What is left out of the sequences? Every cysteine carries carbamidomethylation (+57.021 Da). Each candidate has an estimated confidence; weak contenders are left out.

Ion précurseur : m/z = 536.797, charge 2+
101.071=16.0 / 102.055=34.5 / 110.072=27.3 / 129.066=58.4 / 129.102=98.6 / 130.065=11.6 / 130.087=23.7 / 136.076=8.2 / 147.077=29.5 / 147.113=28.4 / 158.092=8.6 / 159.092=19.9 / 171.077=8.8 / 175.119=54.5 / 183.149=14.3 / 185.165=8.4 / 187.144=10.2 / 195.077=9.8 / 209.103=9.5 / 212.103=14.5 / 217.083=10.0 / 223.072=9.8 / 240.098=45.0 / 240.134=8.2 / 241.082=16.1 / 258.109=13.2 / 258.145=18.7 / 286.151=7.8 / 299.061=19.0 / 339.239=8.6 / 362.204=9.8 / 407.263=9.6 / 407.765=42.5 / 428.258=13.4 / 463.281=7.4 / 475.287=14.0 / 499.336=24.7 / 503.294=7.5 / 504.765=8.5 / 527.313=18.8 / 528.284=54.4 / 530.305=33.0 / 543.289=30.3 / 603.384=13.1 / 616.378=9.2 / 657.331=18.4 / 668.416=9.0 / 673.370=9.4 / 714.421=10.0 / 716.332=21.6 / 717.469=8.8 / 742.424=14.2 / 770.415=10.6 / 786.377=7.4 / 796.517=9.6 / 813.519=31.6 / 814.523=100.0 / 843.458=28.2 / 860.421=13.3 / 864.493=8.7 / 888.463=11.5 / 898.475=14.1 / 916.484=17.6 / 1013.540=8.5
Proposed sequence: RGLTDNIQR
Est. probability: 99%
Modifications: none
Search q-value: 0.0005
Cleavage: one end was not made by the enzyme
Stretches of unproven order: G2-T4
Explained peaks: 175.12: y1; 530.31: y4; 916.48: y8; 428.26: b4; 543.29: b5; 657.33: b6; 770.42: b7; 898.48: b8; 158.09: y1-NH3; 286.15: y2-NH3; 742.42: a7; 528.28: prec-NH3^2+; 101.07: Imm-Q

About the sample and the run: Digestion protease: trypsin. The instrument used was Q Exactive HF-X.